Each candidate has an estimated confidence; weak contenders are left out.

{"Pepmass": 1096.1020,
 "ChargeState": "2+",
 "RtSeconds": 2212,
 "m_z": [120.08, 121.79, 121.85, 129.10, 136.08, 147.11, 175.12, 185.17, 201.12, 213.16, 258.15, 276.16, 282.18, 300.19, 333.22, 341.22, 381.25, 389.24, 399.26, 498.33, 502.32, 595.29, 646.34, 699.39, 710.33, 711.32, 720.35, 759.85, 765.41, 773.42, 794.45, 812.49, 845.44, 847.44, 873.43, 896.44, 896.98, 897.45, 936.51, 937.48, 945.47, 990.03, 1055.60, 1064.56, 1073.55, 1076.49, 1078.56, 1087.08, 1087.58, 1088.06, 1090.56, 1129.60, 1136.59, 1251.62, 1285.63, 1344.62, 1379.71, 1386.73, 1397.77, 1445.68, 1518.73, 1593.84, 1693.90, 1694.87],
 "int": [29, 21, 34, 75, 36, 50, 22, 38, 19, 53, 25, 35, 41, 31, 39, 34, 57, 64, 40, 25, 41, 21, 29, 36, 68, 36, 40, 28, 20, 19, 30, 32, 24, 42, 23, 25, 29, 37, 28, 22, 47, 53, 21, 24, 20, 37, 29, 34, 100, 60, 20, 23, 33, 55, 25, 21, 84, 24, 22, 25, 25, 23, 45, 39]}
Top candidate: IVSVVTNVKDAEAAYEILEK (tentative); LVSVVTNVKDAEAAYEILEK (tentative)
Measured neutral mass: 2190.189 Da
Assignments under the best match: p-NH3++ = 1087.58, y12 = 1379.71, y1-H2O = 129.10, y3 = 389.24, b4-H2O = 381.25, y11 = 1251.62, y18++ = 990.03, b2 = 213.16, y1 = 147.11, y15++ = 847.44, b3-H2O = 282.18, y4 = 502.32, b4 = 399.26, a2 = 185.17, b14++ = 699.39, immonium Y = 136.08, y2 = 276.16, p-H2O++ = 1087.08, y10 = 1136.59, b8 = 812.49, b3 = 300.19, y16++ = 896.98, y8 = 936.51, y2-H2O = 258.15, b5 = 498.33, b16++ = 845.44, b14 = 1397.77, int. VT = 201.12

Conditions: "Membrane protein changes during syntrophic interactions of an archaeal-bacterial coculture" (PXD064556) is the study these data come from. The study's record names Nitratidesulfovibrio vulgaris str. Hildenborough and Methanococcus maripaludis S2. Sample details: treatment: monoculture; material: whole cells; medium: CCMA medium, anaerobic, 37 °C; time: stationary phase. Digestion enzyme: trypsin. Instrument = Orbitrap Exploris 480; fragmentation = HCD.